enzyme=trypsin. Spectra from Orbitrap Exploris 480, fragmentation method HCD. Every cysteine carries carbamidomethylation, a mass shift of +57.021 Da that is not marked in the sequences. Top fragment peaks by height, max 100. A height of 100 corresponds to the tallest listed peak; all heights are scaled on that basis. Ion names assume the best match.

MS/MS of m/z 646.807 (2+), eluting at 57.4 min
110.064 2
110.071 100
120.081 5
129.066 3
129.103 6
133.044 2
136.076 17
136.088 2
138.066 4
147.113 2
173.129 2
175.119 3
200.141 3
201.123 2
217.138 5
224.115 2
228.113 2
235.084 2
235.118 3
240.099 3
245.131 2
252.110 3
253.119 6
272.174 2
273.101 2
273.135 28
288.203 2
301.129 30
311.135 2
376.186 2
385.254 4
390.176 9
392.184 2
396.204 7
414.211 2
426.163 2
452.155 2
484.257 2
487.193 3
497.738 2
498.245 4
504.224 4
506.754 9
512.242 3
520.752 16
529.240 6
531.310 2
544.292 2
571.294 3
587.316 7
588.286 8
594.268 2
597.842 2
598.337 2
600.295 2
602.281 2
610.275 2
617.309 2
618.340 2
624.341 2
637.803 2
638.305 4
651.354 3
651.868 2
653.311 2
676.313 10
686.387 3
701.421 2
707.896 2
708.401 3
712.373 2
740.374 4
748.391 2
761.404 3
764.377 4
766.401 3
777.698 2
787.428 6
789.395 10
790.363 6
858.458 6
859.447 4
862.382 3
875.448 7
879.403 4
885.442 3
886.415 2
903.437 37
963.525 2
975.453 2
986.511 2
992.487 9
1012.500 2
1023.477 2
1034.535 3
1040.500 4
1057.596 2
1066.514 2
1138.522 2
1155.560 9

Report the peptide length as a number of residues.
Residue count: 10.

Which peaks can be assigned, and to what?
110.071 imm H, 120.081 imm F, 136.076 imm Y, 224.115 internal-NH-CO, 252.110 internal-NH, 253.119 y2, 273.135 a2, 301.129 b2, 376.186 internal-LDF, 390.176 y3, 392.184 internal-YLD, 396.204 b3-H2O, 414.211 b3, 487.193 y4-NH3, 504.224 y4, 512.242 b8-NH3(2+), 520.752 b8(2+), 529.240 b4, 602.281 b9(2+), 617.309 y5, 637.803 p-H2O(2+), 638.305 p-NH3(2+), 676.313 b5, 761.404 a6, 764.377 y6, 789.395 b6, 862.382 y7-NH3, 875.448 a7, 879.403 y7, 885.442 b7-H2O, 886.415 b7-NH3, 903.437 b7, 975.453 y8-NH3, 992.487 y8, 1012.500 a8, 1023.477 b8-NH3, 1040.500 b8, 1138.522 y9-NH3, 1155.560 y9

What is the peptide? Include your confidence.
  HYLDFINHYA 0.99

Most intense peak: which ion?
m/z 110.071 = imm H; the immonium ion of histidine.

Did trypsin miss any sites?
Missed sites: 0.